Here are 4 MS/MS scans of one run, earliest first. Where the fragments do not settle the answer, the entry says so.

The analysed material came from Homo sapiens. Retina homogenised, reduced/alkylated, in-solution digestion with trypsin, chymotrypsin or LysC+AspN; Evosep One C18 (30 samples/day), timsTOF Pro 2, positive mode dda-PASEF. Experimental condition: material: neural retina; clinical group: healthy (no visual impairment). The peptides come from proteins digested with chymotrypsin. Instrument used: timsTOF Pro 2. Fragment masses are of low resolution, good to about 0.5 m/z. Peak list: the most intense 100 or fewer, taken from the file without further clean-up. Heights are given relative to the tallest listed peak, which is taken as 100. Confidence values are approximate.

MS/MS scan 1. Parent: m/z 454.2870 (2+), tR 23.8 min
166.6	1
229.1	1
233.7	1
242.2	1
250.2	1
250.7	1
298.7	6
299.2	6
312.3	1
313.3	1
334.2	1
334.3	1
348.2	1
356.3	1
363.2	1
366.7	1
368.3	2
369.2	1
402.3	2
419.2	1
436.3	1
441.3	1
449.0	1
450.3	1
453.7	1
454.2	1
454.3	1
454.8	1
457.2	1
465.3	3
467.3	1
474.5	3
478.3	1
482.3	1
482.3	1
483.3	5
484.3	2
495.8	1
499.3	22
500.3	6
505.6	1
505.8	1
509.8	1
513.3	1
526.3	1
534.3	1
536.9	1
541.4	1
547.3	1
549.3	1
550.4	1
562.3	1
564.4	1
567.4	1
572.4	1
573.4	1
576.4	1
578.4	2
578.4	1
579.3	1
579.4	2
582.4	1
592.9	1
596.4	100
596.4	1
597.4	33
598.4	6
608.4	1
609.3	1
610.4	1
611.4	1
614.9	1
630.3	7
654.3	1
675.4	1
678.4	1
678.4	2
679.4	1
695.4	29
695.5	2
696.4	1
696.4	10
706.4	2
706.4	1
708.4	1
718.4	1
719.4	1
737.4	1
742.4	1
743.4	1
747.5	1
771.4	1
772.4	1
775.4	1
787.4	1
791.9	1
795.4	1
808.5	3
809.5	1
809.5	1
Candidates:
- VLVPPRNL (confidence 99%)
Molecular formula: C42H74N12O10
Backbone bonds with an ion: 4 of 7
Protein match: Cell adhesion molecule 1 (CADM1, Q9BY67)
Labelled peaks: 499.3: y4, 596.4: y5 +P, 298.7: y5++, 695.4: y6 +V, 808.5: y7 +L, 578.4: y5-H2O, 579.4: y5-NH3, 678.4: y6-NH3, 500.3: y4 M+1, 679.4: y6-NH3 M+1, 809.5: y7 M+1

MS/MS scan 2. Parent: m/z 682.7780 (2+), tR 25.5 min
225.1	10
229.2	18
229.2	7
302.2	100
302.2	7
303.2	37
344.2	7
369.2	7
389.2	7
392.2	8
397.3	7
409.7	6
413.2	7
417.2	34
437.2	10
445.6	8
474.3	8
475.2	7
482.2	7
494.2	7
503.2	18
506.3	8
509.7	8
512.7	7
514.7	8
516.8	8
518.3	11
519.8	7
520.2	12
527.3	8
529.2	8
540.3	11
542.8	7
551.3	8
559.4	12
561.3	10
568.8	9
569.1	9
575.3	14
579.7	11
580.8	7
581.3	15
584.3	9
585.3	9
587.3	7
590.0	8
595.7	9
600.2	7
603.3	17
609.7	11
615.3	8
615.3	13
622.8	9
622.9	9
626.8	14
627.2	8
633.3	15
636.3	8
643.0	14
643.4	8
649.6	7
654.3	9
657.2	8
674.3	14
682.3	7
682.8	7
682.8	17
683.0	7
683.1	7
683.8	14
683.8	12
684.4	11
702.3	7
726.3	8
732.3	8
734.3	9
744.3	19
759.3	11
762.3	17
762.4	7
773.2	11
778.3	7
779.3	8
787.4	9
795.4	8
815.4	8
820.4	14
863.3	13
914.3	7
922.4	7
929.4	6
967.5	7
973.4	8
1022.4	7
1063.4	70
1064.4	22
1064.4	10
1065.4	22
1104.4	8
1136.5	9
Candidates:
- LSSTEDEGEDPW (confidence 99%)
Molecular formula: C57H81N13O26
Backbone bonds with an ion: 6 of 11
Protein match: Retinoschisin (RS1, O15537)
Labelled peaks: 302.2: y2 +PW, 417.2: y3 +D, 603.3: y5 +GE, 732.3: y6 +E, 389.2: b4, 518.3: b5 +E, 633.3: b6 +D, 762.3: b7 +E, 1063.4: b10 +GED, 585.3: y5-H2O, 615.3: b6-H2O, 744.3: b7-H2O, 734.3: a7, 1064.4: b10 M+1

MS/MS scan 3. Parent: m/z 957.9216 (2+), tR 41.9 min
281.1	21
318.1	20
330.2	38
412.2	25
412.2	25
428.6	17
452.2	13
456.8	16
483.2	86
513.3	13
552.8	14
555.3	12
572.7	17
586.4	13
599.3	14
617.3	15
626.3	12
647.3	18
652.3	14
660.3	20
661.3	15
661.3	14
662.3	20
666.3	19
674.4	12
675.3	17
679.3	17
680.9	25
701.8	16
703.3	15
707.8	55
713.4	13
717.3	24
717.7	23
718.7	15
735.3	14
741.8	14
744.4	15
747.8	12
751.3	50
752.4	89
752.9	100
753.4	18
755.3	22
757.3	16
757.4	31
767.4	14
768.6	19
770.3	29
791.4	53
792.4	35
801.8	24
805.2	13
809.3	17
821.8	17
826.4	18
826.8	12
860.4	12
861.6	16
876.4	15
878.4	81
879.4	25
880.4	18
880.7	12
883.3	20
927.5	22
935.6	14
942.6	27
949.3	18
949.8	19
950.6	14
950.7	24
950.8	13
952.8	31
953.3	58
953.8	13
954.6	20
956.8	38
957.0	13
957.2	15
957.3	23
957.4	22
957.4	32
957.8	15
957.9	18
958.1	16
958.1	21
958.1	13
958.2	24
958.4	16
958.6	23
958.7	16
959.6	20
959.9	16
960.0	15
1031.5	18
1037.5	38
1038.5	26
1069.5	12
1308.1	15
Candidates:
- SIEFGQESPEQSLAMDF (confidence 90%)
Molecular formula: C83H123N19O31S
Backbone bonds with an ion: 7 of 16
Protein match: Microtubule-associated protein 1B (MAP1B, P46821)
Labelled peaks: 281.1: y2 +DF, 412.2: y3 +M, 483.2: y4 +A, 1037.5: y9, 330.2: b3 +SIE, 662.3: b6 +FGQ, 791.4: b7 +E, 878.4: b8 +S, 860.4: b8-H2O, 879.4: b8 M+1, 1038.5: y9 M+1

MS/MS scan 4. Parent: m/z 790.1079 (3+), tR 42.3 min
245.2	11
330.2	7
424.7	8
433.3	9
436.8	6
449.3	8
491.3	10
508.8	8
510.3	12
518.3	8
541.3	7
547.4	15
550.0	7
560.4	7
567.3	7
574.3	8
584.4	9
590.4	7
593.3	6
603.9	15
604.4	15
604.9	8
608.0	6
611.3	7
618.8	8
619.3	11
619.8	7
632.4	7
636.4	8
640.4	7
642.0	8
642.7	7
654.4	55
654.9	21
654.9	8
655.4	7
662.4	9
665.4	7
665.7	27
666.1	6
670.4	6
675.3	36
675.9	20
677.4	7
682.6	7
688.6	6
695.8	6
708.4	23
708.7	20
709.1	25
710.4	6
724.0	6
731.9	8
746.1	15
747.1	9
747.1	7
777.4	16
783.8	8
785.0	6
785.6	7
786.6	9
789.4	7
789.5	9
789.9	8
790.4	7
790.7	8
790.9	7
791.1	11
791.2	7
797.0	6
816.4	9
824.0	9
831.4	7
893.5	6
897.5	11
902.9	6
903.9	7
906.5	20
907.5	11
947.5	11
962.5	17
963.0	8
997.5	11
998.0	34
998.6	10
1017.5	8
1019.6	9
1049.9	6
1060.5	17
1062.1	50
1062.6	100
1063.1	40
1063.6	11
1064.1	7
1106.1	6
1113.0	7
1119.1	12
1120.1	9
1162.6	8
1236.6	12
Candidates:
- KEKVVPLADIITPNQFEAELL via the M+1 peak (confidence 45%)
- KEKVVPLADIITPN[Deamidated]QFEAELL (confidence 45%)
- KEKVVPLADIITPNQ[Deamidated]FEAELL (confidence 5%)
Deamidation and a 13C precursor both add about 1 Da.
Protein match: Pyridoxal kinase (PDXK, O00764)
Labelled peaks for the leading candidate: 245.2: y2 +LL, 574.3: y5 +EAE, 1060.5: y9, 584.4: b5, 433.3: b8++ +PLA, 547.4: b10++ +DI, 603.9: b11++ +I, 654.4: b12++ +T, 824.0: b15++ +PNQ, 897.5: b16++ +F, 998.0: b18++ +EA, 1062.6: b19++ +E, 1119.1: b20++ +L, 831.4: y7-H2O, 567.3: b5-NH3, 777.4: b7-NH3